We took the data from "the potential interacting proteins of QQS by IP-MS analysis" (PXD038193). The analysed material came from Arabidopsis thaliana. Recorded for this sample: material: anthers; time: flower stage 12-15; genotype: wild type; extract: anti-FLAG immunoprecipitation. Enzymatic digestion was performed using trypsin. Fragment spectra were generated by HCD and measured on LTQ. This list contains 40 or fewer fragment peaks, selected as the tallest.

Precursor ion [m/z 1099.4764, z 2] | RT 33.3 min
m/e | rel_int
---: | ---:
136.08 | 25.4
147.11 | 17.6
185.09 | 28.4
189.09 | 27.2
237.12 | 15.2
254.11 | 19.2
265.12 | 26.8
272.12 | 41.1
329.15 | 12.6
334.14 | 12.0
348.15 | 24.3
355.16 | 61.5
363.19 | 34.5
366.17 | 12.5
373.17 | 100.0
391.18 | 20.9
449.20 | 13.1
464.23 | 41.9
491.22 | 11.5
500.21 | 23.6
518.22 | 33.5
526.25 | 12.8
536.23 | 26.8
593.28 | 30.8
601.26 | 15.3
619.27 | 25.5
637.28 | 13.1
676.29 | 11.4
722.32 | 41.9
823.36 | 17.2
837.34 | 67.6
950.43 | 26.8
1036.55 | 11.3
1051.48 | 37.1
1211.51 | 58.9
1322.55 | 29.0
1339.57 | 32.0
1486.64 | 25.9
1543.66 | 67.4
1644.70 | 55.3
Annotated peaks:
136.08 → imm Y
147.11 → y1+
189.09 → b2+
237.12 → internal TY-CO
265.12 → internal TY
272.12 → b3-H2O+
348.15 → internal TTY-H2O
363.19 → y3+
366.17 → internal TTY
373.17 → b4-H2O+
391.18 → b4+
464.23 → y4+
536.23 → b5-H2O+
593.28 → y5+
637.28 → b6-H2O+
722.32 → y6+
837.34 → y7+
950.43 → y8+
1051.48 → y9+
1211.51 → y10+
1322.55 → y11-NH3+
1339.57 → y11+
1486.64 → y12+
1543.66 → y13+
1644.70 → y14+
Leading candidate: STTTYTGFQC[Carbamidomethyl]TIDEETSEK (confidence 99%)
Modifications: carbamidomethylation on C10 | Formula: C91H140N22O39S | Precursor error: +0.6 ppm | Explained intensity: 74% | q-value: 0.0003 | Order not fixed by the main ion series: S1-T2, S17-E18